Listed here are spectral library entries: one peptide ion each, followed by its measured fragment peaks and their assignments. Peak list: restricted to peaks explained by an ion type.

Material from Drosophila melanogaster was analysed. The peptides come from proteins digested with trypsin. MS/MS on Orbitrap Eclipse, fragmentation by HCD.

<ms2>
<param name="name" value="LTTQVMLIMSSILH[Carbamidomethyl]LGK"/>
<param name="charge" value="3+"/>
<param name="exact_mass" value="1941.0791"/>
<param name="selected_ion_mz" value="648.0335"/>
<data>
  <peak m_z="187.1437" h="386" ann="a2"/>
  <peak m_z="197.1280" h="225" ann="b2-H2O"/>
  <peak m_z="204.1346" h="134" ann="y2"/>
  <peak m_z="215.1388" h="237" ann="b2"/>
  <peak m_z="230.1135" h="412" ann="internal TQ"/>
  <peak m_z="245.1312" h="196" ann="internal ML"/>
  <peak m_z="308.1715" h="141" ann="internal LH[Carbamidomethyl]"/>
  <peak m_z="317.2180" h="190" ann="y3"/>
  <peak m_z="329.1817" h="238" ann="internal TQV"/>
  <peak m_z="344.1997" h="137" ann="internal VML"/>
  <peak m_z="456.2686" h="134" ann="y8++"/>
  <peak m_z="511.2973" h="371" ann="y4"/>
  <peak m_z="624.3818" h="282" ann="y5"/>
  <peak m_z="749.9301" h="143" ann="y13++"/>
  <peak m_z="824.4965" h="317" ann="y7"/>
  <peak m_z="911.5277" h="807" ann="y8"/>
  <peak m_z="1042.5667" h="999" ann="y9"/>
  <peak m_z="1155.6531" h="480" ann="y10"/>
  <peak m_z="1268.7344" h="351" ann="y11"/>
  <peak m_z="1399.7660" h="177" ann="y12"/>
</data>
</ms2>
Est. probability: 0.90

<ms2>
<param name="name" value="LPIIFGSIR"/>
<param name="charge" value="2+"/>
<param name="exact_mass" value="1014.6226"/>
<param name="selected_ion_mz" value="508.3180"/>
<data>
  <peak m_z="120.0806" h="122" ann="imm F"/>
  <peak m_z="175.1188" h="94" ann="y1"/>
  <peak m_z="183.1489" h="574" ann="a2"/>
  <peak m_z="199.1803" h="122" ann="internal II-CO"/>
  <peak m_z="201.1232" h="26" ann="internal SI"/>
  <peak m_z="211.1439" h="597" ann="b2"/>
  <peak m_z="227.1752" h="49" ann="internal II"/>
  <peak m_z="324.2281" h="239" ann="b3"/>
  <peak m_z="375.2348" h="24" ann="y3"/>
  <peak m_z="409.3166" h="37" ann="a4"/>
  <peak m_z="432.2558" h="224" ann="y4"/>
  <peak m_z="437.3117" h="36" ann="b4"/>
  <peak m_z="451.7758" h="248" ann="y8++"/>
  <peak m_z="471.2953" h="29" ann="internal PIIF"/>
  <peak m_z="562.2985" h="30" ann="y5-NH3"/>
  <peak m_z="579.3239" h="725" ann="y5"/>
  <peak m_z="692.4069" h="999" ann="y6"/>
  <peak m_z="805.4901" h="535" ann="y7"/>
  <peak m_z="902.5420" h="192" ann="y8"/>
</data>
</ms2>
Est. probability: 0.99

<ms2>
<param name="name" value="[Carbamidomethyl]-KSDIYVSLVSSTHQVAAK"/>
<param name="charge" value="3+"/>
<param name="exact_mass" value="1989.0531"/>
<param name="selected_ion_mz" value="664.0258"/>
<data>
  <peak m_z="186.1236" h="245" ann="b1"/>
  <peak m_z="201.1233" h="118" ann="y2-NH3"/>
  <peak m_z="218.1499" h="130" ann="y2"/>
  <peak m_z="289.1876" h="144" ann="y3"/>
  <peak m_z="316.1505" h="148" ann="internal SDI"/>
  <peak m_z="388.2553" h="96" ann="y4"/>
  <peak m_z="416.7136" h="178" ann="b7-H2O++"/>
  <peak m_z="464.7455" h="148" ann="y9++"/>
  <peak m_z="479.2134" h="118" ann="internal SDIY"/>
  <peak m_z="501.2663" h="164" ann="b4"/>
  <peak m_z="514.2810" h="117" ann="y10++"/>
  <peak m_z="516.3133" h="140" ann="y5"/>
  <peak m_z="646.3131" h="91" ann="b5-H2O"/>
  <peak m_z="653.3728" h="226" ann="y6"/>
  <peak m_z="754.4185" h="145" ann="y7"/>
  <peak m_z="763.3978" h="213" ann="b6"/>
  <peak m_z="832.4190" h="302" ann="b7-H2O"/>
  <peak m_z="841.4499" h="290" ann="y8"/>
  <peak m_z="850.4296" h="331" ann="b7"/>
  <peak m_z="928.4835" h="999" ann="y9"/>
  <peak m_z="945.5028" h="101" ann="b8-H2O"/>
  <peak m_z="963.5137" h="252" ann="b8"/>
  <peak m_z="1010.5300" h="101" ann="y10-NH3"/>
  <peak m_z="1027.5510" h="479" ann="y10"/>
  <peak m_z="1140.6348" h="112" ann="y11"/>
  <peak m_z="1227.6677" h="276" ann="y12"/>
  <peak m_z="1326.7349" h="93" ann="y13"/>
</data>
</ms2>
Est. probability: 0.85